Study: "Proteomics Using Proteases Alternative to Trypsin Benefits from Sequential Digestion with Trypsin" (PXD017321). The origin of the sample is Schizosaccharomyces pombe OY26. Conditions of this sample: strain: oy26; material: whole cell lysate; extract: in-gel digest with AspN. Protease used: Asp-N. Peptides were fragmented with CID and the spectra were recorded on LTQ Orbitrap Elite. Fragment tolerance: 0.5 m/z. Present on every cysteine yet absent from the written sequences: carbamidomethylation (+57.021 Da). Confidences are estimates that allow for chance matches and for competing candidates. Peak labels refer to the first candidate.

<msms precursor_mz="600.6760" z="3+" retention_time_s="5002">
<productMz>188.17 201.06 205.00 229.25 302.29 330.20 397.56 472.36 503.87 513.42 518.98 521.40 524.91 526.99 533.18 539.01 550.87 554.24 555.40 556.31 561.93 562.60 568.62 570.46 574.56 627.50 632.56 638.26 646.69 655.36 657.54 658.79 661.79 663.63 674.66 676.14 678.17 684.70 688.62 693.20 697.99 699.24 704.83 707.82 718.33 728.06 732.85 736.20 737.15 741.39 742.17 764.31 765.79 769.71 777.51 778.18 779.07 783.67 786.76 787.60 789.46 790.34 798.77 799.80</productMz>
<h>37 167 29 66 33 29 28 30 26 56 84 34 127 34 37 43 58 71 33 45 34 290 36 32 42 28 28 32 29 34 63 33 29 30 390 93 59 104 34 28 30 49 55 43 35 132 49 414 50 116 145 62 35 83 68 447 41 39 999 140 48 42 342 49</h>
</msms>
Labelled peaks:
- y1, 205.00
- y12^2, 736.20
- y13^2, 786.76
- y13^3, 524.91
- y14^3, 562.60
- b2, 229.25
- b3, 330.20
- b14^2, 798.77
- a2, 201.06
- y13-H2O^3 or y13-NH3^3, 518.98
- b13^2 or b7-NH3, 741.39
Ranked matches:
* DLTGSQRIKKILQNW: 99%
Mods: none
Precursor mass error: +0.4 ppm
Backbone bonds with an ion: 4 of 14
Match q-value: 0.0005
Protein match: Fatty acid synthase subunit beta (fas1, Q9UUG0)
Protein's organism: Schizosaccharomyces pombe
Observed mass: 1799.006 Da
Order taken from the database: G4-N14